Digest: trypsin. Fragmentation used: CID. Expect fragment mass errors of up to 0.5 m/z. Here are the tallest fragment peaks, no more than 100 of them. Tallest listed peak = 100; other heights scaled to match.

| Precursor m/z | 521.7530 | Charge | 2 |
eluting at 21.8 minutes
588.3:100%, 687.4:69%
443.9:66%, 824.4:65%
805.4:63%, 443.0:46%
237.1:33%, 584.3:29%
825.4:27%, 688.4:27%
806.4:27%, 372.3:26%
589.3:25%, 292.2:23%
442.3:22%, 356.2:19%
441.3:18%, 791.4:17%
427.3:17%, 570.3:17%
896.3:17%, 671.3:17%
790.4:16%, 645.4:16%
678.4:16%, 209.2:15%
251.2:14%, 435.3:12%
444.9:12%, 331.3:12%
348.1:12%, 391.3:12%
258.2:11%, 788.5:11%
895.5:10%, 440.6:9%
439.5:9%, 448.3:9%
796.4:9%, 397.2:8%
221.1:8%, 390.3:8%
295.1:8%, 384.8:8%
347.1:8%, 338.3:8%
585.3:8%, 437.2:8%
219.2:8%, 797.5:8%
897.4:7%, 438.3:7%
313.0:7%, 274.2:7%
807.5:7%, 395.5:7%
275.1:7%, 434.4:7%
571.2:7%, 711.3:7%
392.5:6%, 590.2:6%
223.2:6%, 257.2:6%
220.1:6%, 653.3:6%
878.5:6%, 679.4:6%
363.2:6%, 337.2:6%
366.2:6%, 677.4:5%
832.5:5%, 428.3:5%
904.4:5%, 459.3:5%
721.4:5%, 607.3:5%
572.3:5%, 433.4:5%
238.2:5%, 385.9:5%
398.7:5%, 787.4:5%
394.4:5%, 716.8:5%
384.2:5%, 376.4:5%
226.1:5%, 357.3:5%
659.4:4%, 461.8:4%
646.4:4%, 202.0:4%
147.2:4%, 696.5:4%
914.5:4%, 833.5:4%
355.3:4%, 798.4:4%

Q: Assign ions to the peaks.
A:
mz,ion
147.2,y1 +K
275.1,y2 +Q
372.3,y3 +P
459.3,y4 +S
588.3,y5 +E
687.4,y6 +V
824.4,y7 +H
356.2,b3 +AM(ox)H
584.3,b5 +VE
671.3,b6 +S
384.8,b7++ +P
896.3,b8 +Q
257.2,y2-H2O
441.3,y4-H2O
442.3,y4-NH3
570.3,y5-H2O
437.2,b4-H2O
653.3,b6-H2O
357.3,b3 M+1
585.3,b5 M+1
589.3,y5 M+1
688.4,y6 M+1
825.4,y7 M+1
897.4,b8 M+1

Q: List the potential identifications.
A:
* AM(ox)HVESPQK: 99%

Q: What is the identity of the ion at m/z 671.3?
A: It is b6 at m/z 671.3: the first 6 residues (AMHVES), charge 1+.

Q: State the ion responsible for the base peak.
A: The ion observed at m/z 588.3 is y5. It represents the last 5 residues (ESPQK), charge 1+.

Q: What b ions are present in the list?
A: b3, b5, b6, b7 and b8.